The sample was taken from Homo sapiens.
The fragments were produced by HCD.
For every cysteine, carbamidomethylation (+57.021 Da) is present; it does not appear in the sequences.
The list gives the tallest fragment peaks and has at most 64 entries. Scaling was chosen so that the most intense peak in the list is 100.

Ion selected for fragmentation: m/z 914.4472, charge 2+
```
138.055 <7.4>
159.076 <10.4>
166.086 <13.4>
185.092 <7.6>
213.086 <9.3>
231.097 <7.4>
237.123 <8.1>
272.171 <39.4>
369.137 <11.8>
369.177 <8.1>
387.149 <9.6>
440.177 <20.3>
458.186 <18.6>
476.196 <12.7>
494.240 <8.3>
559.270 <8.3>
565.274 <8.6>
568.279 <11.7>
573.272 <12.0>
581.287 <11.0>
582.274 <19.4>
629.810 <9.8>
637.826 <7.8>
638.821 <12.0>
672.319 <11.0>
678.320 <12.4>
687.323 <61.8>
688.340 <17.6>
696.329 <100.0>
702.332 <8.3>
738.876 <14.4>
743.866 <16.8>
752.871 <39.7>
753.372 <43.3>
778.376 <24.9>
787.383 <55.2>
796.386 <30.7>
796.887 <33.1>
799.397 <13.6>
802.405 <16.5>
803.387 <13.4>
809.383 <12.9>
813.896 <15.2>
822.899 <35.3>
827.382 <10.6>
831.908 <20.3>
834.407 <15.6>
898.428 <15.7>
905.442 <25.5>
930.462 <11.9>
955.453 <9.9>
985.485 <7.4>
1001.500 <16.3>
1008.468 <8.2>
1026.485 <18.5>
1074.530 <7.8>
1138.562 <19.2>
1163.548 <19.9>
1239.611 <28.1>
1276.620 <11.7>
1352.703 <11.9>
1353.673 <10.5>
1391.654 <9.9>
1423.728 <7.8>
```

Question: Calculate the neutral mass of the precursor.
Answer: The expression (m/z − 1.00728) × 2 evaluates to 1826.880 Da.

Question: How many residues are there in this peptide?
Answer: Length: 18 residues.

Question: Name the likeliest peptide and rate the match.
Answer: ETSSALTHAGAHLDLSAF [high]

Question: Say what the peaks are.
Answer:
- int. SA, 159.076
- y1, 166.086
- b2-H2O, 213.086
- b2, 231.097
- y2, 237.123
- b4-H2O, 387.149
- b5-H2O, 458.186
- b5, 476.196
- b12-H2O++, 573.272
- b12++, 582.274
- b13-H2O++, 629.810
- b13++, 638.821
- b7-H2O, 672.319
- b14-H2O++, 687.323
- b14++, 696.329
- b15-H2O++, 743.866
- b15++, 752.871
- b15++ 13C, 753.372
- b16-H2O++, 787.383
- b16++, 796.386
- b16++ 13C, 796.887
- y16++, 799.397
- y7, 802.405
- b8-H2O, 809.383
- b17-H2O++, 822.899
- b8, 827.382
- b17++, 831.908
- b9, 898.428
- prec-H2O++, 905.442
- y9, 930.462
- b10, 955.453
- y10, 1001.500
- b11-H2O, 1008.468
- b11, 1026.485
- y11, 1138.562
- b12, 1163.548
- y12, 1239.611
- b13, 1276.620
- y13, 1352.703
- b14, 1391.654
- y14, 1423.728

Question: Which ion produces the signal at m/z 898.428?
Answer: m/z: 898.428 | Ion: b9 | Description: the first 9 residues (ETSSALTHA), charge 1+

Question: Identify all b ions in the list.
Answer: b2, b5, b8, b9, b10, b11, b12, b13, b14, b15, b16 and b17.

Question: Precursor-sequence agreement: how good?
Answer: That is an error of 0.0 ppm, since the calculated m/z is 914.4472.